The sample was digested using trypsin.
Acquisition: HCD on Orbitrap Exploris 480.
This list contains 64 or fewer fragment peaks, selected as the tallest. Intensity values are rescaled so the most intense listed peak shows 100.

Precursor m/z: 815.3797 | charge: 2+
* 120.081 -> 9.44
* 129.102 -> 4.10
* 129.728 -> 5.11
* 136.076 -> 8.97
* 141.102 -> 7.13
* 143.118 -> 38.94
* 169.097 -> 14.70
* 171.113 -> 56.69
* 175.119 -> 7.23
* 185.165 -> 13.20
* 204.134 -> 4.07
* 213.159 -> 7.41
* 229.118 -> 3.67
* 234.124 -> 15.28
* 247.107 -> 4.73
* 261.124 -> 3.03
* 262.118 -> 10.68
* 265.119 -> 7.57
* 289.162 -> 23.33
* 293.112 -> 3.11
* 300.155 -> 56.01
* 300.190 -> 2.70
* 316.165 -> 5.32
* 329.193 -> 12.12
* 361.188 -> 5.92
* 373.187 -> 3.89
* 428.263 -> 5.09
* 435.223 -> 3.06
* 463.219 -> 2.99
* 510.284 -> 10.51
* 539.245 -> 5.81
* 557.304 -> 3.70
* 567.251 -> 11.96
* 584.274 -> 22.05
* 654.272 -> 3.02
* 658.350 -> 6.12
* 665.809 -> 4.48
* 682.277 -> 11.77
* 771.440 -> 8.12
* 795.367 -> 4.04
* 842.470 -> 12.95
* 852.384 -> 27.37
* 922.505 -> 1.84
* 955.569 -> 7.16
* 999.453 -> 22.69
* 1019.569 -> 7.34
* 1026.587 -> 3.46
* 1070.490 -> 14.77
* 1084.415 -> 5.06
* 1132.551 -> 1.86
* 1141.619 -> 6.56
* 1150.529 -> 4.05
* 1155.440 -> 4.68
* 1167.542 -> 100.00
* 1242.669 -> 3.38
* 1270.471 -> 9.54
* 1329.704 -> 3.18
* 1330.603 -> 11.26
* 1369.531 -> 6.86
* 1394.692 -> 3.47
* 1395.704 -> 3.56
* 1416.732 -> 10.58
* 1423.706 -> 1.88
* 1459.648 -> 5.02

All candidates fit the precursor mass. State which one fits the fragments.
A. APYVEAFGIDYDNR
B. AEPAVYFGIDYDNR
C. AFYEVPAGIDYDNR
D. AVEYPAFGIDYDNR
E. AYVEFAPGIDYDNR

AVEYPAFGIDYDNR, labeled D. Compare the matched b and y ions: 9 for A, 7 for B, 6 for C, 16 for D and 9 for E.

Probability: 99%
Labelled peaks: 120.081 [F immonium], 136.076 [Y immonium], 141.102 [int(PA-CO)], 143.118 [a2], 169.097 [int(PA)], 171.113 [b2], 175.119 [y1], 229.118 [int(VE)], 261.124 [int(YP)], 265.119 [int(EY-CO)], 289.162 [y2], 293.112 [int(EY)], 300.155 [b3], 316.165 [int(PAF)], 373.187 [int(PAFG)], 435.223 [a4], 463.219 [b4], 567.251 [y4], 584.274 [y10 2+], 665.809 [y11 2+], 682.277 [y5], 795.367 [y6], 852.384 [y7], 999.453 [y8], 1070.490 [y9], 1167.542 [y10], 1330.603 [y11], 1459.648 [y12]
Further peaks fit a co-eluting peptide: VISSTDALALTEVPGR, charge 2, m/z 814.95; its peaks: 213.159 [b2], 300.190 [b3], 329.193 [y3], 428.263 [y4], 557.304 [y5], 658.350 [y6], 771.440 [y7], 842.470 [y8], 1026.587 [y10], 1141.619 [y11], 1242.669 [y12], 1329.704 [y13], 1416.732 [y14]